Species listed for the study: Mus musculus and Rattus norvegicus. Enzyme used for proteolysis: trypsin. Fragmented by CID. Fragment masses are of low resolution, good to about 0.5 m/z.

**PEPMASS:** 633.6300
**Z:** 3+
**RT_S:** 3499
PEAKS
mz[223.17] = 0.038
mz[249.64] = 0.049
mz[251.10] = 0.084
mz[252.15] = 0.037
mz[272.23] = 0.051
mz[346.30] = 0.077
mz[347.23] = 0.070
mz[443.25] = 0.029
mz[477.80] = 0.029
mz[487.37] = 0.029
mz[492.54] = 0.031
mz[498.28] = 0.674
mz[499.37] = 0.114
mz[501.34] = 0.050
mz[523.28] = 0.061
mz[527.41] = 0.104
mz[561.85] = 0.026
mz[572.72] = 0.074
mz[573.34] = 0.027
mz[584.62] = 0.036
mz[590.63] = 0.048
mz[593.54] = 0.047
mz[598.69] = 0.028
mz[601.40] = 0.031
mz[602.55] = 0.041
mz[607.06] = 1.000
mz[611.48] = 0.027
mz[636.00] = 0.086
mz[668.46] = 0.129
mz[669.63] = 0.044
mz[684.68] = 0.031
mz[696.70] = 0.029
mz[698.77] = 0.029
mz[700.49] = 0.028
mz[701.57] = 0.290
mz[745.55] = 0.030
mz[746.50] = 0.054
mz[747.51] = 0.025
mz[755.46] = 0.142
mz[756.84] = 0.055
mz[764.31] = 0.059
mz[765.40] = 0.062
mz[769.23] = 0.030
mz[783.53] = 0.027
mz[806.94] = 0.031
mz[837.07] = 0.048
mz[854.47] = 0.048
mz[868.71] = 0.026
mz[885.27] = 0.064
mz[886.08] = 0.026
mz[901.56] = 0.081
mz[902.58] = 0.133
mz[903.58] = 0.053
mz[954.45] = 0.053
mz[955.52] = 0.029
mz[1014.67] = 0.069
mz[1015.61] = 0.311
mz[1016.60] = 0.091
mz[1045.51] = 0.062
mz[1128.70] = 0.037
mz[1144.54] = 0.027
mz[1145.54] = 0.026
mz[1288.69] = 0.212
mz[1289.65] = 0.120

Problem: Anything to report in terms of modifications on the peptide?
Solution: Yes - carbamidomethylation on C5 and carbamidomethylation on C8.

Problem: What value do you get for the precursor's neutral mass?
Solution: M = (m/z − 1.00728) × 3 = 1897.868 Da.

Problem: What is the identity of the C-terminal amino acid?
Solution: It is arginine (R).

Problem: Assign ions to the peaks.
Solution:
* 272.23 = y2
* 498.28 = y4
* 611.48 = y5
* 668.46 = y6
* 755.46 = y7
* 1014.67 = y9
* 837.07 = y14++
* 1045.51 = b8
* 523.28 = b8++
* 1144.54 = b9
* 1288.69 = b11
* 701.57 = b12++
* 607.06 = b10-H2O++
* 636.00 = b11-H2O++
* 499.37 = y4 iso1
* 669.63 = y6 iso1
* 1289.65 = b11 iso1

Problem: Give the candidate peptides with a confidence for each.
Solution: ILGDC(+57.02)YYC(+57.02)VSGLPEPR
Match probability: 0.99
Alternatives: n/a

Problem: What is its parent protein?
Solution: Adenylate cyclase type 8 (Adcy8, P97490, Mus musculus), residues 458 to 473; number of other genes with the same peptide: 1.

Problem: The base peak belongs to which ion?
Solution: The peak at m/z 607.06 comes from b10-H2O++, that is, the first 10 residues (ILGDCYYCVS), charge 2+ after loss of water.